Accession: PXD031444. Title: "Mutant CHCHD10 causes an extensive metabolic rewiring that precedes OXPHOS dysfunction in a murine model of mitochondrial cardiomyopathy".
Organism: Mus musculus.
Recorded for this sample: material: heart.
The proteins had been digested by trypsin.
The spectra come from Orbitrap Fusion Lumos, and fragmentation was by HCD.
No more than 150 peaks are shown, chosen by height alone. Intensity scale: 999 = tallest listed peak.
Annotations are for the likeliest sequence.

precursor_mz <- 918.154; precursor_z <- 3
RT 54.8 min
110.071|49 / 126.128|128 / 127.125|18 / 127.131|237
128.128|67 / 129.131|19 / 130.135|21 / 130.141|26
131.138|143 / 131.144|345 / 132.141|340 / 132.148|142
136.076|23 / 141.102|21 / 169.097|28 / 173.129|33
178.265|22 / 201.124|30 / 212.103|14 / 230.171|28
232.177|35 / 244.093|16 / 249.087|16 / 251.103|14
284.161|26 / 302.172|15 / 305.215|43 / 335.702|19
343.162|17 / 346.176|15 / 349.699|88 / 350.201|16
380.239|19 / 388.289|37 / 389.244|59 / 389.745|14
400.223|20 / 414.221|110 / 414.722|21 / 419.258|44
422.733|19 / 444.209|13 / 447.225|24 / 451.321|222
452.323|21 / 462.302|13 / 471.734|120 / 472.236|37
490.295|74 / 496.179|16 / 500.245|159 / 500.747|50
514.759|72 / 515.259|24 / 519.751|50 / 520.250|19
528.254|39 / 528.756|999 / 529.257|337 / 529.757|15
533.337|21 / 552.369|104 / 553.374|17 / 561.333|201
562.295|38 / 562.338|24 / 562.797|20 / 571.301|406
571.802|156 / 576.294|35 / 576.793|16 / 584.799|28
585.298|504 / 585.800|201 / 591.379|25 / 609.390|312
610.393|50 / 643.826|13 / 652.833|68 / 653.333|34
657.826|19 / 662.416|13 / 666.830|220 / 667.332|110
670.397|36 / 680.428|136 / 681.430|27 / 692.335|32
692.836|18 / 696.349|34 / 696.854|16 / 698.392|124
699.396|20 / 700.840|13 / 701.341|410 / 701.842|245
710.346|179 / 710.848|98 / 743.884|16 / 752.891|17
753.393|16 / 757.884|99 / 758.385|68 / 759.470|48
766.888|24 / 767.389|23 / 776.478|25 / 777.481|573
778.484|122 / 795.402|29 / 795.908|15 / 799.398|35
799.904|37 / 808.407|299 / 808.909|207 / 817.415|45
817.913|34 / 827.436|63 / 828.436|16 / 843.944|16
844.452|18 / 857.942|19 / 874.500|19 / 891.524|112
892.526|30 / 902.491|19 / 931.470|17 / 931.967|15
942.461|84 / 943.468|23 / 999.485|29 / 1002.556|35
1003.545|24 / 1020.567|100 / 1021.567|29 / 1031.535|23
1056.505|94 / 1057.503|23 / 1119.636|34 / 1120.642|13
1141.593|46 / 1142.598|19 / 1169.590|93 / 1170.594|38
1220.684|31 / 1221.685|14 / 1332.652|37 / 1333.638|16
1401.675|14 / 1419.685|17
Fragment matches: 451.321 -> y1, 552.369 -> y2, 609.390 -> y3, 680.428 -> y4, 777.481 -> y5, 389.244 -> y5^2, 891.524 -> y6, 1020.567 -> y7, 1119.636 -> y8, 1220.684 -> y9, 419.258 -> b1, 490.295 -> b2, 561.333 -> b3, 698.392 -> b4, 349.699 -> b4^2, 827.436 -> b5, 414.221 -> b5^2, 942.461 -> b6, 471.734 -> b6^2, 999.485 -> b7, 500.245 -> b7^2, 1056.505 -> b8, 528.756 -> b8^2, 1169.590 -> b9, 585.298 -> b9^2, 1332.652 -> b10, 666.830 -> b10^2, 1419.685 -> b11, 710.346 -> b11^2, 766.888 -> b12^2, 817.415 -> b13^2, 931.470 -> b15^2, 591.379 -> y3-H2O, 662.416 -> y4-H2O, 759.470 -> y5-H2O, 380.239 -> y5-H2O^2, 874.500 -> y6-NH3, 1002.556 -> y7-H2O, 1003.545 -> y7-NH3, 519.751 -> b8-H2O^2, 576.294 -> b9-H2O^2, 657.826 -> b10-H2O^2, 1401.675 -> b11-H2O, 701.341 -> b11-H2O^2, 757.884 -> b12-H2O^2, 808.407 -> b13-H2O^2, 857.942 -> b14-H2O^2, 462.302 -> a2, 533.337 -> a3, 670.397 -> a4, 1141.593 -> a9, 141.102 -> internal PA-CO, 169.097 -> internal PA, 173.129 -> internal SL-CO, 201.124 -> internal SL, 212.103 -> internal NP, 244.093 -> internal EN, 251.103 -> internal YS, 284.161 -> internal SLT-H2O, 302.172 -> internal SLT, 343.162 -> internal VEN, 444.209 -> internal TVEN, 110.071 -> Imm-H, 136.076 -> Imm-Y, 305.215 -> cleaved tag, 126.128 -> reporter ion, 127.125 -> reporter ion, 127.131 -> reporter ion, 128.128 -> reporter ion, 129.131 -> reporter ion, 130.135 -> reporter ion, 130.141 -> reporter ion, 131.138 -> reporter ion, 131.144 -> reporter ion, 132.141 -> reporter ion, 132.148 -> reporter ion, 350.201 -> b4^2 M+1, 389.745 -> y5^2 M+1, 414.722 -> b5^2 M+1, 452.323 -> y1 M+1, 472.236 -> b6^2 M+1, 500.747 -> b7^2 M+1, 520.250 -> b8-H2O^2 M+1, 529.257 -> b8^2 M+1, 529.757 -> b8^2 M+2, 553.374 -> y2 M+1, 562.338 -> b3 M+1, 576.793 -> b9-H2O^2 M+1, 585.800 -> b9^2 M+1, 610.393 -> y3 M+1, 667.332 -> b10^2 M+1, 681.430 -> y4 M+1, 699.396 -> b4 M+1, 701.842 -> b11-H2O^2 M+1, 710.848 -> b11^2 M+1, 758.385 -> b12-H2O^2 M+1, 767.389 -> b12^2 M+1, 778.484 -> y5 M+1, 808.909 -> b13-H2O^2 M+1, 817.913 -> b13^2 M+1, 828.436 -> b5 M+1, 892.526 -> y6 M+1, 931.967 -> b15^2 M+1, 943.468 -> b6 M+1, 1021.567 -> y7 M+1, 1057.503 -> b8 M+1, 1120.642 -> y8 M+1, 1142.598 -> a9 M+1, 1170.594 -> b9 M+1, 1221.685 -> y9 M+1
Peptide candidates:
  [+304.2071]-NAAHEDGGIYSLTVENPAGTK[+304.2071], probability 99%
PTMs: a TMTpro tag on the N-terminus and a TMTpro tag on K21 | Elemental formula: C107[13C]14H192N28[15N]4O40 | Bonds covered: 20 of 20 | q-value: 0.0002 | From protein: Titin (Ttn, A2ASS6) | Protein positions: 19067-19087 | Organism: Mus musculus | Order taken from the database: none